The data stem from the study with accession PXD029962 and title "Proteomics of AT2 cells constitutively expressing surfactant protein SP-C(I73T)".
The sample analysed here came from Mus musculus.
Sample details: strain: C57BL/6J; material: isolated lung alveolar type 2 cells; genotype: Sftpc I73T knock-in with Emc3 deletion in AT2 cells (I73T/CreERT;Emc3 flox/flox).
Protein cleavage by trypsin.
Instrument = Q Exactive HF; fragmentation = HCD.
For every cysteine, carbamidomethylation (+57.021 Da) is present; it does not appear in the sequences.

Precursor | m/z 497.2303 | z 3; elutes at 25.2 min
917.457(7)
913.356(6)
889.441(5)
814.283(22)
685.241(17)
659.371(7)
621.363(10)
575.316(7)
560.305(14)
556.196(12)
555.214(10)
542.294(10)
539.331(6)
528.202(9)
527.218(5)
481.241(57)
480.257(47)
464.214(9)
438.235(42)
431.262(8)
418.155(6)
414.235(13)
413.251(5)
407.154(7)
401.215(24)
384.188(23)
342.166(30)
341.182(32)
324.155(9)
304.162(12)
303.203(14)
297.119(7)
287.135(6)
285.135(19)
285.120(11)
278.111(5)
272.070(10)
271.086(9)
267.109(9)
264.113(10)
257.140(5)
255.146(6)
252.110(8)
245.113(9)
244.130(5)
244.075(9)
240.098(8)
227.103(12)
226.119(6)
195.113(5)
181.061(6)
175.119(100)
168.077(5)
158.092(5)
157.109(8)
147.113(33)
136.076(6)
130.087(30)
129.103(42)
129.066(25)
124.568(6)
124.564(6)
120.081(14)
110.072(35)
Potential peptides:
1. QCFHEEVEQGVK (prob. 99%)
PTMs: only the fixed ones; Theoretical neutral mass: 1488.6667 Da; Matched intensity: 35%; Backbone bonds with an ion: 6 of 11; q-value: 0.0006; Source protein: Transmembrane emp24 domain-containing protein 3 (Tmed3, Q78IS1); Residues: 43-54; Organism: Mus musculus; Precursor neutral mass: 1488.669 Da; Order not shown by the fragments: Q1-H4, G10-V11
Interpreted peaks:
ion	m/z
imm H	110.07
imm F	120.08
y1-H2O	129.10
y1-NH3	130.09
y1	147.11
b2-H2O	271.09
b2-NH3	272.07
b4-H2O++	278.11
y3	303.20
b6-H2O++	407.15
y4-H2O	413.25
y4-NH3	414.24
b3-H2O	418.16
y4	431.26
y5-H2O	542.29
b4-H2O	555.21
b4-NH3	556.20
y5	560.31
y6	659.37
b5-NH3	685.24
b6-NH3	814.28
b7-NH3	913.36
y8	917.46